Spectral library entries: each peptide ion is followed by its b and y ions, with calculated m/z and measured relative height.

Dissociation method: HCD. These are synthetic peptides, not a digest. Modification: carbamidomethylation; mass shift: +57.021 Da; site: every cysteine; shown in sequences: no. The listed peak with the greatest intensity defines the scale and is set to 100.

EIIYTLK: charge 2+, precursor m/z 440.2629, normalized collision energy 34
m/z: 147.113 | I: 68 "y1"
m/z: 243.134 | I: 12 "b2"
m/z: 260.197 | I: 76 "y2"
m/z: 262.658 | I: 1 "y4^2"
m/z: 319.200 | I: 4 "y5^2"
m/z: 356.218 | I: 1 "b3"
m/z: 361.245 | I: 88 "y3"
m/z: 524.308 | I: 100 "y4"
m/z: 637.392 | I: 46 "y5"
m/z: 750.476 | I: 1 "y6"

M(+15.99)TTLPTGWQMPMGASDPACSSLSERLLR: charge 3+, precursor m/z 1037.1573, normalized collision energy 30
m/z: 175.119 | I: 33 "y1"
m/z: 249.090 | I: 75 "b2"
m/z: 350.138 | I: 24 "b3"
m/z: 463.222 | I: 9 "b4"
m/z: 557.388 | I: 10 "y4"
m/z: 694.869 | I: 100 "y12^2"
m/z: 925.448 | I: 8 "y17^2"
m/z: 973.975 | I: 58 "y18^2"
m/z: 1039.495 | I: 19 "y19^2"
m/z: 1103.524 | I: 16 "y20^2"
m/z: 1225.075 | I: 9 "y22^2"
m/z: 1275.599 | I: 8 "y23^2"
m/z: 1324.125 | I: 42 "y24^2"
m/z: 1388.731 | I: 46 "y12"

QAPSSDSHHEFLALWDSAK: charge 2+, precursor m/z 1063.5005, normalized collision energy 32
m/z: 147.113 | I: 34 "y1"
m/z: 200.103 | I: 19 "b2"
m/z: 218.150 | I: 28 "y2"
m/z: 305.182 | I: 100 "y3"
m/z: 420.209 | I: 68 "y4"
m/z: 606.288 | I: 83 "y5"
m/z: 704.318 | I: 18 "b13^2"
m/z: 719.372 | I: 46 "y6"
m/z: 770.881 | I: 25 "y13^2"
m/z: 790.409 | I: 49 "y7"
m/z: 810.338 | I: 13 "b8"
m/z: 963.953 | I: 99 "y17^2"
m/z: 999.471 | I: 19 "y18^2"
m/z: 1050.562 | I: 32 "y9"
m/z: 1179.604 | I: 40 "y10"
m/z: 1316.663 | I: 37 "y11"

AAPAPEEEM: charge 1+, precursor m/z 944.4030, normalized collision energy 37
m/z: 143.081 | I: 14 "b2"
m/z: 150.058 | I: 70 "y1"
m/z: 240.134 | I: 79 "b3"
m/z: 279.101 | I: 17 "y2"
m/z: 311.171 | I: 13 "b4"
m/z: 408.144 | I: 12 "y3"
m/z: 634.239 | I: 100 "y5"

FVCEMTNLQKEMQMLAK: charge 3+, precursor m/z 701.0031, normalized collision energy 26
m/z: 147.113 | I: 4 "y1"
m/z: 247.144 | I: 18 "b2"
m/z: 407.175 | I: 7 "b3"
m/z: 489.759 | I: 1 "y8^2"
m/z: 536.217 | I: 1 "b4"
m/z: 590.333 | I: 1 "y5"
m/z: 610.331 | I: 1 "y10^2"
m/z: 667.352 | I: 1 "y11^2"
m/z: 717.876 | I: 5 "y12^2"
m/z: 783.396 | I: 15 "y13^2"
m/z: 847.917 | I: 20 "y14^2"
m/z: 850.416 | I: 2 "y7"
m/z: 927.933 | I: 100 "y15^2"

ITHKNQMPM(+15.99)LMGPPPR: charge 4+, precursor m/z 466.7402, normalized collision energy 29
m/z: 175.119 | I: 18 "y1"
m/z: 215.139 | I: 11 "b2"
m/z: 233.642 | I: 15 "y4^2"
m/z: 262.153 | I: 3 "y5^2"
m/z: 272.172 | I: 10 "y2"
m/z: 317.501 | I: 4 "b8^3"
m/z: 352.198 | I: 8 "b3"
m/z: 366.513 | I: 4 "b9^3"
m/z: 369.224 | I: 43 "y3"
m/z: 427.221 | I: 9 "b7^2"
m/z: 447.887 | I: 3 "b11^3"
m/z: 466.895 | I: 3 "b12^3"
m/z: 475.747 | I: 14 "b8^2"
m/z: 506.259 | I: 6 "y9^2"
m/z: 523.299 | I: 100 "y5"
m/z: 549.265 | I: 43 "b9^2"
m/z: 605.807 | I: 22 "b10^2"
m/z: 654.339 | I: 10 "y6"
m/z: 671.327 | I: 7 "b11^2"
m/z: 853.435 | I: 3 "b7"

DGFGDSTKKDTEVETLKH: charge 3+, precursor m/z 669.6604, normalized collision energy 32
m/z: 156.077 | I: 100 "y1"
m/z: 173.056 | I: 3 "b2"
m/z: 284.172 | I: 7 "y2"
m/z: 320.124 | I: 6 "b3"
m/z: 377.146 | I: 3 "b4"
m/z: 397.256 | I: 2 "y3"
m/z: 498.303 | I: 2 "y4"
m/z: 526.238 | I: 3 "b10^2"
m/z: 627.346 | I: 5 "y5"
m/z: 726.414 | I: 6 "y6"
m/z: 758.404 | I: 4 "y13^2"
m/z: 805.863 | I: 3 "b15^2"
m/z: 815.918 | I: 4 "y14^2"
m/z: 844.429 | I: 16 "y15^2"
m/z: 926.452 | I: 3 "b17^2"

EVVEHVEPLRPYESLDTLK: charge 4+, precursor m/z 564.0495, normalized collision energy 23
m/z: 147.113 | I: 2 "y1"
m/z: 229.118 | I: 5 "b2"
m/z: 295.181 | I: 1 "y5^2"
m/z: 297.648 | I: 6 "b5^2"
m/z: 338.697 | I: 2 "y6^2"
m/z: 361.245 | I: 2 "y3"
m/z: 476.271 | I: 13 "y4"
m/z: 477.933 | I: 22 "y12^3"
m/z: 589.356 | I: 5 "y5"
m/z: 594.288 | I: 6 "b5"
m/z: 599.656 | I: 15 "y15^3"
m/z: 611.327 | I: 2 "y10^2"
m/z: 642.670 | I: 66 "y16^3"
m/z: 643.349 | I: 36 "b11^2"
m/z: 667.869 | I: 4 "y11^2"
m/z: 675.693 | I: 100 "y17^3"
m/z: 708.716 | I: 4 "y18^3"
m/z: 716.396 | I: 86 "y12^2"
m/z: 724.880 | I: 2 "b12^2"
m/z: 780.917 | I: 13 "y13^2"
m/z: 830.451 | I: 5 "y14^2"